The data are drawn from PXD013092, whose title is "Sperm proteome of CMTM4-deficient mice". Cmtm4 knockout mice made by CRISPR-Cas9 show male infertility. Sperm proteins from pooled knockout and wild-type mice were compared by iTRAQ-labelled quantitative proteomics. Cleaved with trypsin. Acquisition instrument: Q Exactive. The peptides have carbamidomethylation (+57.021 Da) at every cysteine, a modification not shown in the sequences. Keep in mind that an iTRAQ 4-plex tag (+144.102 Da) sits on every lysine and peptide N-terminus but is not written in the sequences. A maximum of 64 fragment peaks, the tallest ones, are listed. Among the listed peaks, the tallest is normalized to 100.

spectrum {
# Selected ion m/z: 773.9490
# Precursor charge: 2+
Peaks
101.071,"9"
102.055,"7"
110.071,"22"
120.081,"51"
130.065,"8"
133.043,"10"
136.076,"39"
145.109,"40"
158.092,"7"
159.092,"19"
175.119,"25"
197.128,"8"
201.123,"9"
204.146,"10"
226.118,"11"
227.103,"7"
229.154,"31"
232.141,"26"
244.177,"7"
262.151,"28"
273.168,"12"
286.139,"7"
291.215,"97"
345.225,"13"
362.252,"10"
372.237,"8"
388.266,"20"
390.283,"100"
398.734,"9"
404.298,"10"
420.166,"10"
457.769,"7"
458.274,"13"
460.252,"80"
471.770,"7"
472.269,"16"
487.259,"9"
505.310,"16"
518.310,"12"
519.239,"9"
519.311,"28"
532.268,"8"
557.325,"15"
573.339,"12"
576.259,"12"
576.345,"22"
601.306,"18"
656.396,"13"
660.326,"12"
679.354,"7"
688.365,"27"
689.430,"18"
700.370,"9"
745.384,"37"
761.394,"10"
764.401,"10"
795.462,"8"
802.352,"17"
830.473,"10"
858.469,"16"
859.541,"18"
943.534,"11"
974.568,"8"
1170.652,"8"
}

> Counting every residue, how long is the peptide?
12 residues long.

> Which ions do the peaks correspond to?
390.283 [y2], 291.215 [y1], 460.252 [b3], 145.109 [cleaved tag], 745.384 [b6], 688.365 [b5], 232.141 [b1], 576.345 [y4], 689.430 [y5], 859.541 [y7], 858.469 [b7], 505.310 [y3], 345.225 [b2], 573.339 [b4], 204.146 [a1], 830.473 [a7], 974.568 [y8], 286.139 [int. LDG]

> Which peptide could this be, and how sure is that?
SLDLDGIIADVK
Probability correct: 99%

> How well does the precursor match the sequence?
A theoretical m/z of 773.9502 puts the error at -1.5 ppm.